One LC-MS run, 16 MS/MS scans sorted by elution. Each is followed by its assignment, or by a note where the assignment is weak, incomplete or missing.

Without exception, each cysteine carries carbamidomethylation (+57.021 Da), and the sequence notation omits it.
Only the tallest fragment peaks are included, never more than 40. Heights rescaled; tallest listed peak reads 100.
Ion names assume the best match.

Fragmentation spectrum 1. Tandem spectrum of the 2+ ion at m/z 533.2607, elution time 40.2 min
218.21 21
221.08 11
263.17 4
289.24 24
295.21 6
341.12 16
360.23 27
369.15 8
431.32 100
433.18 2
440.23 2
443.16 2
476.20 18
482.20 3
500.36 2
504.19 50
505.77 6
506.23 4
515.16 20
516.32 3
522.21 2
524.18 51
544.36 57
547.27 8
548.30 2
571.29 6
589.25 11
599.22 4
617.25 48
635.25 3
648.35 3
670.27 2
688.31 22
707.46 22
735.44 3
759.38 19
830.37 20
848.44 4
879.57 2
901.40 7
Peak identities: 218.21 [y2+ +AK]; 289.24 [y3+ +A]; 360.23 [y4+ +A]; 431.32 [y5+ +A]; 544.36 [y6+ +I]; 707.46 [y7+ +Y]; 879.57 [y9+ +GD]; 440.23 [y9++]; 522.21 [b5+]; 635.25 [b6+ +I]; 848.44 [b9+ +AAA]; 341.12 [b4-H2O+]; 504.19 [b5-H2O+]; 617.25 [b6-H2O+]; 688.31 [b7-H2O+]; 759.38 [b8-H2O+]; 830.37 [b9-H2O+]; 901.40 [b10-H2O+]; 524.18 [prec-H2O++]
ID: EGGDYIAAAAK (99%)
Mass error: -6.6 ppm | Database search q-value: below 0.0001 | Taxon: Prymnesium parvum | Order not shown by the fragments: E1-G2, G3-D4, A10-K11

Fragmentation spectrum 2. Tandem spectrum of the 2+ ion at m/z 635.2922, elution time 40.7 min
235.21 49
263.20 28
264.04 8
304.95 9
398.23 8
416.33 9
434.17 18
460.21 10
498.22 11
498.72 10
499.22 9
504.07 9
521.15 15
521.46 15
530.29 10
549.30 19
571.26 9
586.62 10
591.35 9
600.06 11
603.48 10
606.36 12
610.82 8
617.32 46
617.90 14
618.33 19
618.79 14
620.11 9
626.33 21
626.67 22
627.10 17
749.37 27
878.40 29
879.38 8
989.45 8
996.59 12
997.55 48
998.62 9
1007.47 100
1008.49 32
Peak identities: 434.17 [y4+]; 549.30 [y5+ +D]; 749.37 [y7+ +IS]; 878.40 [y8+ +E]; 1007.47 [y9+ +E]; 263.20 [b2+ +YV]; 521.15 [b4+ +EE]; 989.45 [y9-H2O+]; 235.21 [a2+]; 606.36 [a5+]; 626.33 [prec-H2O++]; 879.38 [y8+ isotope]; 1008.49 [y9+ isotope]
ID: YVEEISDESAK (99%)
Mass error: -5.8 ppm | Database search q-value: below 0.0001 | Taxon: Prymnesium parvum | Order not shown by the fragments: Y1-V2, I5-S6, E8-K11

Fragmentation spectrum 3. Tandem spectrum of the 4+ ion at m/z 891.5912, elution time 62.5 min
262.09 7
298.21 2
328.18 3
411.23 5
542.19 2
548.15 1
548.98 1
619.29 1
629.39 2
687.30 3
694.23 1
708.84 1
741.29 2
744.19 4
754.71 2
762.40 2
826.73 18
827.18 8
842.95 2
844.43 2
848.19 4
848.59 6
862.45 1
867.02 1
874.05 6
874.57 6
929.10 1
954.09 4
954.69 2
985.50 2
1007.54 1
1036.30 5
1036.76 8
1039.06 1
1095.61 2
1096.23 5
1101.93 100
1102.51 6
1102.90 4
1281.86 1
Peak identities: 629.39 [y5+]; 848.59 [y22+++]; 954.09 [y25+++ +GVC]; 1036.30 [y27+++ +SC]; 262.09 [b2+ +TC]; 687.30 [b6-H2O+]
ID: TCPVSCGVCGEECVDTHNDCPGWAADGQCHK (90%)
Mass error: -4.7 ppm | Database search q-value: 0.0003 | Taxon: Prymnesium parvum | Order not shown by the fragments: T1-C2, P3-V4, S5-C6, G7-C9, G10-D26, G27-K31

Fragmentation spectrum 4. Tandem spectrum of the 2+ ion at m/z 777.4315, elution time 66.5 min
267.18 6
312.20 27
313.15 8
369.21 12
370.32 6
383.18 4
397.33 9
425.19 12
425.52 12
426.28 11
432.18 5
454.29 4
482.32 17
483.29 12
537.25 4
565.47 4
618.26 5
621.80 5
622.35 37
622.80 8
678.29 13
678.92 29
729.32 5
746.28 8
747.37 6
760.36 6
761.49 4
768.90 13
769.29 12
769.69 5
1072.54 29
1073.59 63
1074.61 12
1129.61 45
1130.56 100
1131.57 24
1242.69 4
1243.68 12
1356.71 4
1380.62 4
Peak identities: 432.18 [y4+]; 618.26 [y6+ +SV]; 746.28 [y7+ +Q]; 1072.54 [y10+ +PTQ]; 1129.61 [y11+ +G]; 565.47 [y11++]; 1242.69 [y12+ +I]; 621.80 [y12++]; 678.29 [y13++ +I]; 312.20 [b3+ +VVI]; 425.52 [b4+ +I]; 482.32 [b5+ +G]; 729.32 [y7-NH3+]; 397.33 [a4+]; 454.29 [a5+]; 769.29 [prec-NH3++]
ID: VVIIGPTQQSVDAAR (99%)
Mass error: -5.7 ppm | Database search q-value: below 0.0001 | Taxon: Prymnesium parvum | Order not shown by the fragments: P6-Q8, S10-V11, D12-R15

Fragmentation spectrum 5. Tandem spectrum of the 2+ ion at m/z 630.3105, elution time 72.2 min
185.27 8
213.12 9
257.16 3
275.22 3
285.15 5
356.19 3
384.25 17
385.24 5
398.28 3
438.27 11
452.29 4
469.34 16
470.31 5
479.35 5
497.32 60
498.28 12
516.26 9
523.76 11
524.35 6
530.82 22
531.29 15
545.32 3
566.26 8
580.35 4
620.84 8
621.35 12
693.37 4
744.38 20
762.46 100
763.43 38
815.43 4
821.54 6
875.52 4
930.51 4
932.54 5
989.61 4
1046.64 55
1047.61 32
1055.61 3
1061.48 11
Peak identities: 744.38 [y6+]; 815.43 [y7+ +A]; 930.51 [y8+ +D]; 1061.48 [y9+ +M]; 531.29 [y9++]; 516.26 [b5+]; 621.35 [prec-H2O++]
ID: VVMDAPQTWGR (90%)
Mass error: -5.1 ppm | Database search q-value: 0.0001 | Order not shown by the fragments: P6-R11

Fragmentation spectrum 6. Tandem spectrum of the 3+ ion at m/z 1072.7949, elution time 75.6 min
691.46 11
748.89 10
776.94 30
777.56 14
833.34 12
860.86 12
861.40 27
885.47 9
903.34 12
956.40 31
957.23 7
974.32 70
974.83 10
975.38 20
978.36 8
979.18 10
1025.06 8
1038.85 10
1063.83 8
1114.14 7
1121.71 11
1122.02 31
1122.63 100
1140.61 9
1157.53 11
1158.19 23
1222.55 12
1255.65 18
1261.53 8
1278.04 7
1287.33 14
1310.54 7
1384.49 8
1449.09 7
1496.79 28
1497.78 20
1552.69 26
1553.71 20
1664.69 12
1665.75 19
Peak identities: 1140.61 [y10+]; 1255.65 [y11+ +D]; 1384.49 [y12+ +E]; 1552.69 [y14+ +PA]; 776.94 [y14++]; 860.86 [y16++ +PA]; 1025.06 [y19++ +KAE]; 1122.02 [y21++ +PP]; 1157.53 [y22++ +A]; 1222.55 [y23++ +E]; 903.34 [b8+]; 974.32 [b9+ +A]; 1496.79 [b14+]; 748.89 [b14++]; 1664.69 [b16+ +PA]; 833.34 [b16++]; 1038.85 [b20++]; 1449.09 [b27++]; 885.47 [b8-H2O+]; 956.40 [b9-H2O+]; 957.23 [b9-H2O+ isotope]; 1497.78 [b14+ isotope]; 1553.71 [y14+ isotope]
ID: AGEEEEEEAPPKAEPAPAEDEADELDFSSK (90%)
Mass error: -5.0 ppm | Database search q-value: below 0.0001 | Taxon: Prymnesium parvum | Order not shown by the fragments: A1-E7, K12-E14, P15-A16, P17-A18, E21-F27, S28-K30

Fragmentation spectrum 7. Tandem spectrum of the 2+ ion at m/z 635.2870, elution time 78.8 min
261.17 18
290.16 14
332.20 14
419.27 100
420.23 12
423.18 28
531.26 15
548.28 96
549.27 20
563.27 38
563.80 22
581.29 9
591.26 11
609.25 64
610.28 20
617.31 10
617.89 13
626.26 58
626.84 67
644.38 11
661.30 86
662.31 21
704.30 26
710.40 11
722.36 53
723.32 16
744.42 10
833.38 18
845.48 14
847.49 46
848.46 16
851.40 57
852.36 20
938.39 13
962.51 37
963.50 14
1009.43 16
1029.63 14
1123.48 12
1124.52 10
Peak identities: 261.17 [y2+ +NK]; 332.20 [y3+ +A]; 419.27 [y4+ +S]; 548.28 [y5+ +E]; 661.30 [y6+ +L]; 847.49 [y7+ +W]; 962.51 [y8+ +D]; 563.27 [y9++ +Y]; 423.18 [b4+]; 609.25 [b5+ +W]; 722.36 [b6+ +L]; 851.40 [b7+ +E]; 938.39 [b8+ +S]; 1009.43 [b9+ +A]; 1123.48 [b10+ +N]; 531.26 [y5-NH3+]; 644.38 [y6-NH3+]; 290.16 [b3-H2O+]; 591.26 [b5-H2O+]; 704.30 [b6-H2O+]; 833.38 [b7-H2O+]; 581.29 [a5+]; 626.26 [prec-H2O++]; 420.23 [y4+ isotope]; 549.27 [y5+ isotope]; 610.28 [b5+ isotope]; 662.31 [y6+ isotope]; 723.32 [b6+ isotope]; 848.46 [y7+ isotope]; 852.36 [b7+ isotope]; 963.50 [y8+ isotope]; 1124.52 [b10+ isotope]
ID: GSYDWLESANK (99%)
Mass error: -6.2 ppm | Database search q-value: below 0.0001 | Taxon: Prymnesium parvum | Order not shown by the fragments: G1-S2

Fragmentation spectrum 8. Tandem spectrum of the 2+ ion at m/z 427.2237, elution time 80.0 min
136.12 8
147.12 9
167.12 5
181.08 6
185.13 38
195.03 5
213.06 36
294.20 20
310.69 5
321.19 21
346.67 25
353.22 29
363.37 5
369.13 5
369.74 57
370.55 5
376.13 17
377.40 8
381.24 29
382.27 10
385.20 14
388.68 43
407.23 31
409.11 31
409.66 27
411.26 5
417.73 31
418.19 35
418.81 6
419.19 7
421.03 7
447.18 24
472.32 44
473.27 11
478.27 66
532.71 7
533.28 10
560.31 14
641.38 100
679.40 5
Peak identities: 147.12 [y1+ +K]; 294.20 [y2+ +F]; 407.23 [y3+ +L]; 478.27 [y4+ +A]; 641.38 [y5+ +Y]; 321.19 [y5++]; 369.74 [y6++ +P]; 213.06 [b2+ +DP]; 376.13 [b3+ +Y]; 447.18 [b4+ +A]; 560.31 [b5+ +L]; 195.03 [b2-H2O+]; 185.13 [a2+]; 679.40 [a6+]; 418.19 [prec-H2O++]; 136.12 [immonium Y]
ID: DPYALFK (99%)
Mass error: -6.2 ppm | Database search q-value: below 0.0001 | Taxon: Prymnesium parvum | Order not shown by the fragments: none

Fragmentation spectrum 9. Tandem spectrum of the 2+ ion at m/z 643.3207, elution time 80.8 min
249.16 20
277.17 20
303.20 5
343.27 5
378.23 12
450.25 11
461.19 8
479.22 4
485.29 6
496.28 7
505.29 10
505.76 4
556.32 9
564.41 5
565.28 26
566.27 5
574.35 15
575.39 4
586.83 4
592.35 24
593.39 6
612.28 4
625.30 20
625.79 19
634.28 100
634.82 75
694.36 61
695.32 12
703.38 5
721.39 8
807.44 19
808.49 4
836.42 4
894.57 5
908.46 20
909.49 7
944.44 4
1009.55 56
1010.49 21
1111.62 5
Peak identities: 303.20 [y2+ +QR]; 450.25 [y3+ +F]; 565.28 [y4+ +D]; 694.36 [y5+ +E]; 807.44 [y6+ +L]; 908.46 [y7+ +T]; 1009.55 [y8+ +T]; 505.29 [y8++]; 586.83 [y9++ +Y]; 277.17 [b2+ +LY]; 378.23 [b3+ +T]; 479.22 [b4+ +T]; 592.35 [b5+ +L]; 721.39 [b6+ +E]; 836.42 [b7+ +D]; 1111.62 [b9+ +FQ]; 496.28 [y8-H2O++]; 461.19 [b4-H2O+]; 574.35 [b5-H2O+]; 703.38 [b6-H2O+]; 249.16 [a2+]; 564.41 [a5+]; 634.28 [prec-H2O++]; 566.27 [y4+ isotope]; 575.39 [b5-H2O+ isotope]; 593.39 [b5+ isotope]; 695.32 [y5+ isotope]; 909.49 [y7+ isotope]; 1010.49 [y8+ isotope]
ID: LYTTLEDFQR (99%)
Mass error: -6.3 ppm | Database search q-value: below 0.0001 | Taxon: Prymnesium parvum | Order not shown by the fragments: none

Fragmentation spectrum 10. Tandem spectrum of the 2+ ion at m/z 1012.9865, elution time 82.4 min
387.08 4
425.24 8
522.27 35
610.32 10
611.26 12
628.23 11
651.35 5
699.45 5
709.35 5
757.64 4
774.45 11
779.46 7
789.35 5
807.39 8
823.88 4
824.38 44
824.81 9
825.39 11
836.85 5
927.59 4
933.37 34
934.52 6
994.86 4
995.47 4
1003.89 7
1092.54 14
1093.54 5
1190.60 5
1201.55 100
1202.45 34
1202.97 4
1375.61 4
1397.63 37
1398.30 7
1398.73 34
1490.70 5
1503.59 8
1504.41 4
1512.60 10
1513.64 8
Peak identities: 425.24 [y3+ +MFK]; 522.27 [y4+ +P]; 651.35 [y5+ +E]; 933.37 [y8+ +PNA]; 1201.55 [y11+ +PGN]; 1397.63 [y13+ +PV]; 699.45 [y13++]; 1512.60 [y14+ +D]; 628.23 [b6+]; 824.38 [b8+ +PV]; 1092.54 [b11+ +PGN]; 1503.59 [b15+]; 610.32 [b6-H2O+]; 611.26 [b6-NH3+]; 807.39 [b8-NH3+]; 1003.89 [prec-H2O++]; 934.52 [y8+ isotope]; 1093.54 [b11+ isotope]; 1202.45 [y11+ isotope]; 1504.41 [b15+ isotope]; 1513.64 [y14+ isotope]
ID: QLAEADPVPGNPNAEPMFK (90%)
Mass error: -4.4 ppm | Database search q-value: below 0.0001 | Taxon: Prymnesium parvum | Order not shown by the fragments: Q1-A5, P7-V8, P9-N11, P12-A14, M17-K19

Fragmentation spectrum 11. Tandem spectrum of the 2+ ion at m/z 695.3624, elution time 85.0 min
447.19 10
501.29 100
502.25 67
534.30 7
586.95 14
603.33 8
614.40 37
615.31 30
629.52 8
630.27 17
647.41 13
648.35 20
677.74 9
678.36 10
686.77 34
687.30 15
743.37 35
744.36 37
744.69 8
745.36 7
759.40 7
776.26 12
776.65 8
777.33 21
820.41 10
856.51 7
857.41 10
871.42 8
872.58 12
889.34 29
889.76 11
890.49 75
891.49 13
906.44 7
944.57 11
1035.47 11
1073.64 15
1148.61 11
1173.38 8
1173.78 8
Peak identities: 501.29 [y5+]; 614.40 [y6+ +I]; 743.37 [y7+ +E]; 856.51 [y8+ +L]; 447.19 [b4+]; 534.30 [b5+ +S]; 647.41 [b6+ +L]; 776.26 [b7+ +E]; 889.34 [b8+ +I]; 629.52 [b6-H2O+]; 759.40 [b7-NH3+]; 871.42 [b8-H2O+]; 686.77 [prec-H2O++]
ID: AFVESLEIPADAK (90%)
Mass error: -6.1 ppm | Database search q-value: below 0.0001 | Taxon: Prymnesium parvum | Order not shown by the fragments: A1-E4, P9-K13

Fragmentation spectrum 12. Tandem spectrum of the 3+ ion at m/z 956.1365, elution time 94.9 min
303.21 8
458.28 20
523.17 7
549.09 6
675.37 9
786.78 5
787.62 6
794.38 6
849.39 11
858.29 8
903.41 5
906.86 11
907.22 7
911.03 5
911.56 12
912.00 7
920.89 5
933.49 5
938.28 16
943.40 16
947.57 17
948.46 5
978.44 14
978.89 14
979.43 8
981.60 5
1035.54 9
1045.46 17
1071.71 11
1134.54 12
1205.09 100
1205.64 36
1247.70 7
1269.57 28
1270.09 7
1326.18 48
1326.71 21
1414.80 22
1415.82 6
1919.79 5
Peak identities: 303.21 [y2+ +QR]; 675.37 [y5+ +EQD]; 1045.46 [y9+]; 523.17 [y9++]; 794.38 [y14++]; 858.29 [y15++ +K]; 943.40 [y17++ +GL]; 978.89 [y18++ +A]; 1035.54 [y19++ +L]; 1205.09 [y22++ +PEL]; 1270.09 [y23++ +E]; 1326.18 [y24++ +L]; 458.28 [b4+]; 981.60 [b9+]; 911.56 [b17++]; 849.39 [y15-H2O++]; 1134.54 [b11-NH3+]
ID: SQLEPELLAGLKDGQLESPGEEQDQR (90%)
Mass error: -4.0 ppm | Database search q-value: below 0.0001 | Order not shown by the fragments: S1-Q2, P5-L7, G10-L11, D13-E17, S18-E21, E22-D24, Q25-R26

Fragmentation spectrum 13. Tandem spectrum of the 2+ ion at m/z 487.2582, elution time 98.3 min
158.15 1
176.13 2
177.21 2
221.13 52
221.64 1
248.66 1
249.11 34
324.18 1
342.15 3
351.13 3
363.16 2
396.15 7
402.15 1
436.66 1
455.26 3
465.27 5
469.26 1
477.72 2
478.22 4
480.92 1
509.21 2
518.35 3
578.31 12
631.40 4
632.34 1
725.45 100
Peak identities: 351.13 [y3+ +FGK]; 465.27 [y4+ +N]; 578.31 [y5+ +L]; 725.45 [y6+ +F]; 249.11 [b2+ +TF]; 396.15 [b3+ +F]; 509.21 [b4+ +L]; 221.13 [a2+]; 478.22 [prec-H2O++]
ID: TFFLNFGK (99%)
Mass error: -5.2 ppm | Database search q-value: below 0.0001 | Taxon: Prymnesium parvum | Order not shown by the fragments: T1-F2, F6-K8

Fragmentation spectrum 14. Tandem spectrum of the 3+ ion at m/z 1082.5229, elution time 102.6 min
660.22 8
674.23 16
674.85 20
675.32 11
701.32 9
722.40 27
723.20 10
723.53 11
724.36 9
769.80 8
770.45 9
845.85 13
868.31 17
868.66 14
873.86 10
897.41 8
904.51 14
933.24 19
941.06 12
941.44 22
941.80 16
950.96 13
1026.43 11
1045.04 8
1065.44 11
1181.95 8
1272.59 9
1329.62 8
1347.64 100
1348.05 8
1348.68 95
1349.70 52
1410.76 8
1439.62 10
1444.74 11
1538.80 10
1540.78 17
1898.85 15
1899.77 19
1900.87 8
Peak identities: 1347.64 [y12+]; 674.23 [y12++]; 897.41 [b10+]; 1026.43 [b11+ +E]; 1439.62 [b16+]; 1538.80 [b17+ +V]; 769.80 [b17++]; 1898.85 [b20+ +CTV]; 1329.62 [y12-H2O+]; 941.06 [b20-H2O++]; 1899.77 [b20+ isotope]
ID: AGSVIVDLAAENGGNAVCTVPDEM[Oxidation]IVTENGVK (60%) / other (40%)

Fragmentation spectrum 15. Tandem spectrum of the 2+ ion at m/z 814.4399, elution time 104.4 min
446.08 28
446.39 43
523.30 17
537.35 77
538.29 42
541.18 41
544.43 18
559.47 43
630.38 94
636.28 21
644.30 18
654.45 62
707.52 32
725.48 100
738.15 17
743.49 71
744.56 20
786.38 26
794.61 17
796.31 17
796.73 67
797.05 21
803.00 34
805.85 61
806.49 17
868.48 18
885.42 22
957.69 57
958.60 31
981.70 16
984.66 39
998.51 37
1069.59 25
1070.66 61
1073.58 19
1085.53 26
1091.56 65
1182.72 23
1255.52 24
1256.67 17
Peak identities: 446.39 [y4+]; 559.47 [y5+ +I]; 630.38 [y6+ +A]; 743.49 [y7+ +L]; 957.69 [y9+ +DV]; 1070.66 [y10+ +L]; 786.38 [b8+]; 885.42 [b9+ +V]; 998.51 [b10+ +L]; 1069.59 [b11+ +A]; 1182.72 [b12+ +I]; 725.48 [y7-H2O+]; 654.45 [b7-NH3+]; 868.48 [b9-NH3+]; 805.85 [prec-H2O++]; 744.56 [y7+ isotope]; 958.60 [y9+ isotope]
ID: LGAMNALDVLAINNAK (99%)
Mass error: -6.8 ppm | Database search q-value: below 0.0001 | Taxon: Prymnesium parvum | Order not shown by the fragments: L1-A6, N13-K16

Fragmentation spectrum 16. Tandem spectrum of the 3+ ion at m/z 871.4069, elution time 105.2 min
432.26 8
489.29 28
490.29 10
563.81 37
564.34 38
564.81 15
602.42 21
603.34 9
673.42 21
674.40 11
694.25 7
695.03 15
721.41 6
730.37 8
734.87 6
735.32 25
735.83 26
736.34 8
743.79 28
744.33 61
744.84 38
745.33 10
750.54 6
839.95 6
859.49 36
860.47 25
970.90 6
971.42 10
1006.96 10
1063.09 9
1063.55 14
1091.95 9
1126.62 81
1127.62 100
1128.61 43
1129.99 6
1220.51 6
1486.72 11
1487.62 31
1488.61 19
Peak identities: 432.26 [y4+]; 489.29 [y5+ +G]; 602.42 [y6+ +I]; 673.42 [y7+ +A]; 859.49 [y8+ +W]; 1126.62 [y11+ +PGI]; 563.81 [y11++]; 694.25 [b12++]; 1486.72 [b13+ +V]; 743.79 [b13++]; 970.90 [b17++]; 734.87 [b13-H2O++]; 490.29 [y5+ isotope]; 603.34 [y6+ isotope]; 674.40 [y7+ isotope]; 860.47 [y8+ isotope]
ID: GM[Oxidation]VETDEHWATNVPGIWAIGDAAR (90%)
Mass error: -5.2 ppm | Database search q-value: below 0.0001 | Taxon: Prymnesium parvum | Order not shown by the fragments: G1-N12, P14-I16, D21-R24

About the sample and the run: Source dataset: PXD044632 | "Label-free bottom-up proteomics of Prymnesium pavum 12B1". The biological material was derived from Prymnesium parvum. Experimental condition: strain: 12B1; material: lyophilized cell pellet; extract: tryptic peptides (urea/SDS lysate). The proteins had been digested by trypsin. Which instrument and fragmentation? Orbitrap Fusion and CID. Fragment m/z values are accurate only to about 0.5.